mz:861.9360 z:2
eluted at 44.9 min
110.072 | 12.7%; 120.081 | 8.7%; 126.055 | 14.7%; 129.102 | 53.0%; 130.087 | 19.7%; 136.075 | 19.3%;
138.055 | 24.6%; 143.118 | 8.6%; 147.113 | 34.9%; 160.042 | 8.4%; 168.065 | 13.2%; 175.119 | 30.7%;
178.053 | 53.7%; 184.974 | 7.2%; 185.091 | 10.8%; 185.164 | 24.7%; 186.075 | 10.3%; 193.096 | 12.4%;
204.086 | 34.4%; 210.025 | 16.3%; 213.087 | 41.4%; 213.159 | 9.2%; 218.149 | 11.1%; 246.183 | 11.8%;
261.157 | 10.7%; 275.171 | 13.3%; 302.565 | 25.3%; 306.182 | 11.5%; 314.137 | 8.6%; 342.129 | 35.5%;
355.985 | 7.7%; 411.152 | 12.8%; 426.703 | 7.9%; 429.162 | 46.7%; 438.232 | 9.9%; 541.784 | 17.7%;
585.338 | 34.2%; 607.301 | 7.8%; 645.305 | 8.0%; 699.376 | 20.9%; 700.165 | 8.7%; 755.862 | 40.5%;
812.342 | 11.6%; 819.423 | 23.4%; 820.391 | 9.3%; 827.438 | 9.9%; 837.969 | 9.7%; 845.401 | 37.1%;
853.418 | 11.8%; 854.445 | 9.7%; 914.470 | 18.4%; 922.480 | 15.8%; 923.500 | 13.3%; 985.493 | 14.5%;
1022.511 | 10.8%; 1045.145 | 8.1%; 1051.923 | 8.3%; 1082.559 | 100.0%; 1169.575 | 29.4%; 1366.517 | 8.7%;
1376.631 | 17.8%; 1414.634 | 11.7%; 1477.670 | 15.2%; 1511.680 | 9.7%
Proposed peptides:
- VIPDESPASQNPQNVK (prob. 99%)
PTMs: none
Elemental formula: C73H119N21O27
Calculated mass: 1721.8584 Da
Share of listed intensity explained: 45%
Protein match: DNA-directed RNA polymerase subunit beta (GEV33_014075, A0A8J6GZ05)
Protein's organism: Tenebrio molitor
Precursor neutral mass: 1721.857 Da
Residues whose order the peaks leave open: V1-I2, P3-E5, P12-N14
Assignments: y1 +K (147.113), y2 +V (246.183), y5 +PQN (585.338), y6 +N (699.376), y7 +Q (827.438), y8 +S (914.470), y9 +A (985.493), y10 +P (1082.559), y10^2+ (541.784), y11 +S (1169.575), y14^2+ +PDE (755.862), b2 +VI (213.159), b14 (1477.670), y1-H2O (129.102), y1-NH3 (130.087), a2 (185.164), parent-NH3^2+ (853.418), internal ESP (314.137), internal PDE (342.129), internal PDES (429.162)

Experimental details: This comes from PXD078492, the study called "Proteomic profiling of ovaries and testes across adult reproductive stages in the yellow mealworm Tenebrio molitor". Sample: Tenebrio molitor. The study profiles the proteomes of adult yellow mealworm gonads to follow reproductive ageing. Ovaries and testes were taken from one eclosion cohort at 1, 20 and 50 days after eclosion: newly emerged adults, peak oviposition and post-peak. Recorded for this sample: material: ovary; time: 1 days post-eclosion. Proteins were cut into peptides with trypsin. Precursors were fragmented using HCD; instrument: Q Exactive HF.